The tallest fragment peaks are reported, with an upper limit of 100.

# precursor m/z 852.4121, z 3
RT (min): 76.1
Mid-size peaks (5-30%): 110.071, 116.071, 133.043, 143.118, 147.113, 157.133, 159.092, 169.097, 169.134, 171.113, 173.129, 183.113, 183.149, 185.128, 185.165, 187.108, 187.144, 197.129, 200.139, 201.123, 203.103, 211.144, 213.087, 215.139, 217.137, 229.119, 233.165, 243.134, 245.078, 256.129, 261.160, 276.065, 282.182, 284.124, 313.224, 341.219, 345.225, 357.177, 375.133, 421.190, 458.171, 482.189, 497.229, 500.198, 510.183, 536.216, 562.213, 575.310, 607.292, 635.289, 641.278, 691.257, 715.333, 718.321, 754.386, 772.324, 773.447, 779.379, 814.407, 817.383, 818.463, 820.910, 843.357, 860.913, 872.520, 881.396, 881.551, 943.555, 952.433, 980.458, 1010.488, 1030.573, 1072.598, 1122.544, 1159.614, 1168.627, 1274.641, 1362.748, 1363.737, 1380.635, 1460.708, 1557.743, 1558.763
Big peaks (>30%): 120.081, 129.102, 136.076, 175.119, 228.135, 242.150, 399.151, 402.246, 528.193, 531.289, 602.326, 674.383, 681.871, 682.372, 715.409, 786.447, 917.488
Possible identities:
1. FIC[Carbamidomethyl]DVTVYPGEDELMALAEGGLR, probability 0.99
Molecular formula: C112H175N27O37S2; Calculated mass: 2554.2084 Da; Backbone bonds with an ion: 18 of 22; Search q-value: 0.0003; Residues whose order the peaks leave open: F1-I2, T6-V7, G10-E11, G21-L22
Assignments:
y8 786.447
y6 602.326
y9 917.488
imm. F 120.081
imm. Y 136.076
y7 715.409
y5 531.289
int. PGED 399.151
y1 175.119
int. PGEDE 528.193
y4 402.246
int. GGL 228.135
y10 1030.573
a2 233.165
int. AL 185.128
y15^2+ 779.379
b6-H2O 718.321
y12 1274.641
int. PGE 284.124
int. VT 201.123
b4 536.216
int. AL-CO 157.133
int. PGEDEL 641.278
b5 635.289
int. EL-CO 215.139
int. GL 171.113
b2 261.160
int. C[Carbamidomethyl]DV 375.133
int. C[Carbamidomethyl]D 276.065
b8-H2O 980.458
int. EL 243.134
y14 1460.708
int. VT-CO 173.129
int. GL-CO 143.118
y16^2+ 860.913
y11 1159.614
int. EGGL 357.177
int. ED 245.078
b3 421.190
a5 607.292
int. VT-H2O 183.113
y3 345.225
imm. C(cam) 133.043

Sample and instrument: Digestion of the proteins employed trypsin. Measured on Orbitrap Exploris 480 (HCD).